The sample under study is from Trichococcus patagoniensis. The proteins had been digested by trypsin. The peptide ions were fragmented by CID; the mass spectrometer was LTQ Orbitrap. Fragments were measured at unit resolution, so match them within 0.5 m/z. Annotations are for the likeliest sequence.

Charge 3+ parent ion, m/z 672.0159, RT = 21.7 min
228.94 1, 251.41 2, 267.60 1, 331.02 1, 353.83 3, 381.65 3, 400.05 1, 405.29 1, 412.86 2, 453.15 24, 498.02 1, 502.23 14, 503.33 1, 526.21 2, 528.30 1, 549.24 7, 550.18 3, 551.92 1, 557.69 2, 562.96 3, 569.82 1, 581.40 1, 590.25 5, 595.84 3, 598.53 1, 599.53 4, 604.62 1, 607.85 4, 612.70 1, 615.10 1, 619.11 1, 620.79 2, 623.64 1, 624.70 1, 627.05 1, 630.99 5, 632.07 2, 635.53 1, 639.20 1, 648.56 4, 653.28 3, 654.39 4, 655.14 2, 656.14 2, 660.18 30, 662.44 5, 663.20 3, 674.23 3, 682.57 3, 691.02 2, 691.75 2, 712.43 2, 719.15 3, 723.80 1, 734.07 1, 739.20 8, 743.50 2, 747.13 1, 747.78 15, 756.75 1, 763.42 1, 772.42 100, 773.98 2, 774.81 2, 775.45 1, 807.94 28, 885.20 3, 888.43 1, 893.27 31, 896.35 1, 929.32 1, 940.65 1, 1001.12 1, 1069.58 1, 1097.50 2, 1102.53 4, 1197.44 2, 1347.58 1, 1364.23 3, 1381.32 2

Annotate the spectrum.
* 502.23 = y4
* 1097.50 = y9
* 549.24 = y9++
* 630.99 = y10++ +Y
* 674.23 = y11++ +S
* 772.42 = y13++ +PV
* 807.94 = y14++ +A
* 893.27 = y16++ +GN
* 453.15 = b5-H2O
* 747.78 = b14-H2O++
* 503.33 = y4 iso1

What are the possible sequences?
1. EVGNAPVSYPEKQLPTER [high]

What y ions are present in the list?
y4, y9, y10, y11, y13, y14 and y16.

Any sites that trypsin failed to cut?
The chain stayed uncut after K12, which makes 1.